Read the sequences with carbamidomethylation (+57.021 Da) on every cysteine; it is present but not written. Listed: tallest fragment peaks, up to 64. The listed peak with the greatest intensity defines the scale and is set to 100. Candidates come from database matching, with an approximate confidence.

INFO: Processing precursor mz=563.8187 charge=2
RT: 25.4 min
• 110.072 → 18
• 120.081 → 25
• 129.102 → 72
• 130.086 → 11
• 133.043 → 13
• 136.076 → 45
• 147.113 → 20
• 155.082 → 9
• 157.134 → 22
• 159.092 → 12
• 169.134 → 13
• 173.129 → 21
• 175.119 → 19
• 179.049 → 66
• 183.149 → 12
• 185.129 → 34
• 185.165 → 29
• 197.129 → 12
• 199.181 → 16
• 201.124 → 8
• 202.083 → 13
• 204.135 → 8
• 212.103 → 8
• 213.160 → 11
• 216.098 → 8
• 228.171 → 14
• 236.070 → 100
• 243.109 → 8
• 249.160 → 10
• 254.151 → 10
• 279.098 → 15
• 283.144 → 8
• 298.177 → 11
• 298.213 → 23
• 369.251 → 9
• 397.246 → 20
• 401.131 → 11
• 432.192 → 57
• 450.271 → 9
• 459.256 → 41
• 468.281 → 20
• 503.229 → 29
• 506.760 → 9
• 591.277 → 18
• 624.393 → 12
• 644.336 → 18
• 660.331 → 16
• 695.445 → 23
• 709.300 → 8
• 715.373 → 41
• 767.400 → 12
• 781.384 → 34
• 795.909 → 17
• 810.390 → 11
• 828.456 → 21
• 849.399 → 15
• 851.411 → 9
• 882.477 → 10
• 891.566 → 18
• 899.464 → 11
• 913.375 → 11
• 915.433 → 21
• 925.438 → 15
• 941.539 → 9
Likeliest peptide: VKPTVVAPVGC (confident)
Modifications: only the fixed ones; Molecular formula: C50H87N13O14S; Precursor error: +1.1 ppm; Bond coverage: 5 of 10; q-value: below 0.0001; Stretches of unproven order: V1-K2, P3-V6, P8-V9
Fragment ions: [(133.043, "imm. C(cam)"), (179.049, "y1"), (228.171, "b2"), (236.070, "y2"), (254.151, "int(PVG)"), (298.177, "int(PTV)"), (397.246, "int(PTVV)"), (432.192, "y4"), (468.281, "int(PTVVA)"), (503.229, "y5"), (695.445, "b7"), (891.566, "b9"), (899.464, "y9")]

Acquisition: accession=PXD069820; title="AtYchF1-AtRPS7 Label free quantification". Source organism: Arabidopsis thaliana. Recorded for this sample: material: whole seedlings; time: 11 days old. Digestion of the proteins employed trypsin. Tandem mass spectra were obtained on Orbitrap Fusion Lumos by means of HCD fragmentation.